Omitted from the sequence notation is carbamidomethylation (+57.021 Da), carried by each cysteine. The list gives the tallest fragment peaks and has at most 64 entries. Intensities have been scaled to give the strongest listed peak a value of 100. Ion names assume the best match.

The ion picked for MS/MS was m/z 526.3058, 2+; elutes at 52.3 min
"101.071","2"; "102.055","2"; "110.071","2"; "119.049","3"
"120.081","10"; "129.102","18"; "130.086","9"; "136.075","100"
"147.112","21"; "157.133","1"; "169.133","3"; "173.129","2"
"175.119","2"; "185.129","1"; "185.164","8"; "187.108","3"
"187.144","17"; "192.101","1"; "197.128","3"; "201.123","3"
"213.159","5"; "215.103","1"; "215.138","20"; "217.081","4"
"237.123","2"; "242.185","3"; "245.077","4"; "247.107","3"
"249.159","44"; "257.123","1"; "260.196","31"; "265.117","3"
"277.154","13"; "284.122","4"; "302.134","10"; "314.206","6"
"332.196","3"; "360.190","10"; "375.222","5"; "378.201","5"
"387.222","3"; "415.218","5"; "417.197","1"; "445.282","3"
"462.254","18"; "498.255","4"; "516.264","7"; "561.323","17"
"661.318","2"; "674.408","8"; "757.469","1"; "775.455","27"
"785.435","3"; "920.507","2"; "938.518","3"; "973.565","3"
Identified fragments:
129.10 y1-H2O
130.09 y1-NH3
136.08 Y immonium
147.11 y1
185.16 int LV-CO
187.11 int VS
187.14 int TL-CO
197.13 int TL-H2O
213.16 int LV
215.14 int TL
237.12 int YT-CO
242.19 y2-H2O
247.11 int YT-H2O
249.16 a2
260.20 y2
265.12 int YT
277.15 b2
284.12 int VSD-H2O
302.13 int VSD
314.21 int TLV
360.19 b3-H2O
375.22 y3
378.20 b3
415.22 int LVSD
462.25 y4
561.32 y5
674.41 y6
775.46 y7
920.51 y8-H2O
938.52 y8
Call: LYTLVSDIK
Confidence: 99%
Modified residues: none
Calculated monoisotopic mass: 1050.5961 Da
Precursor error: +0.9 ppm
Matched intensity: 85%
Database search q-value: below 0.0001
Source protein: Transcription elongation factor GreA (greA, A0AA87NKW6)
Location: 693-701
Residues the ladder does not order: none

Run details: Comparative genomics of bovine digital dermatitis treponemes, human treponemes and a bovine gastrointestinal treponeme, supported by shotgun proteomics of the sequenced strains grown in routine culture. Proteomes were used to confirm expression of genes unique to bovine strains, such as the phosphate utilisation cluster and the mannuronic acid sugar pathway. Sample conditions: material: cell pellet. Digestion protease: trypsin. Note that the instrument was Q Exactive.